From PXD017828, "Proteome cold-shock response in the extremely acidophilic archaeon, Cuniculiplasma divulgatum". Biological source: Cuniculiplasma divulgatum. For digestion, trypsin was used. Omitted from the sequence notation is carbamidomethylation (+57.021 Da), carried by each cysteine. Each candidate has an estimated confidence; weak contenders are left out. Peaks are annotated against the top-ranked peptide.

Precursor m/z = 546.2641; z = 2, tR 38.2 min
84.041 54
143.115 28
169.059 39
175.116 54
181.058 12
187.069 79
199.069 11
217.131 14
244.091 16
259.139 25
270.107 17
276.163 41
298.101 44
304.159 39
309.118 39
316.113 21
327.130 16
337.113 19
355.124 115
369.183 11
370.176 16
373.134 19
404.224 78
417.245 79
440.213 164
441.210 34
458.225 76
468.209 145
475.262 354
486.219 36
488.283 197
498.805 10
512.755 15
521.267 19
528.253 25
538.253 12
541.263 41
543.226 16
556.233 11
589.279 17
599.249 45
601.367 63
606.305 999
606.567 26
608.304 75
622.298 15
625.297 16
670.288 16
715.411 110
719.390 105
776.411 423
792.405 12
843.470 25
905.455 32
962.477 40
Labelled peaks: b2-H2O (169.059), y1 (175.116), b2 (187.069), int(GEG) (244.091), y2-NH3 (259.139), y2 (276.163), b3-H2O (298.101), b3 (316.113), b4-H2O (355.124), b4 (373.134), y3 (404.224), a5 (458.225), b5-H2O (468.209), y4 (475.262), b5 (486.219), y5-NH3 (589.279), b6-H2O (599.249), y5 (606.305), b7-H2O (670.288), y6 (719.390), y7 (776.411), y8 (905.455), y9 (962.477)
ID: EGEGIMAQTR
Posterior probability: 99%
Other candidates: none
Elemental formula: C43H74N14O17S
Mass error: +5.4 ppm
Explained intensity: 69%
Cleavages seen: 9 of 9
Taxon: Cuniculiplasma divulgatum
Observed mass: 1090.514 Da
Residues whose order the peaks leave open: none